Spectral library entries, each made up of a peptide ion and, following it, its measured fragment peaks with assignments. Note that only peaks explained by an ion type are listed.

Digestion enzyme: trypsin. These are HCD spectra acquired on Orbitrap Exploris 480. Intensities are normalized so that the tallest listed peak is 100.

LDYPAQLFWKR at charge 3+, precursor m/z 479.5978
101.071 = 11 imm Q
136.077 = 78 imm Y
175.120 = 16 y1
201.124 = 26 a2
229.120 = 29 b2
297.158 = 24 int(PAQ)
349.203 = 14 y8^3
474.777 = 11 y7^2
489.296 = 12 y3
523.304 = 100 y8^2
604.837 = 18 y9^2
605.343 = 22 y9^2 M+1
636.370 = 26 y4
749.450 = 39 y5
877.513 = 31 y6
948.546 = 37 y7
1045.604 = 30 y8
Probability: 99%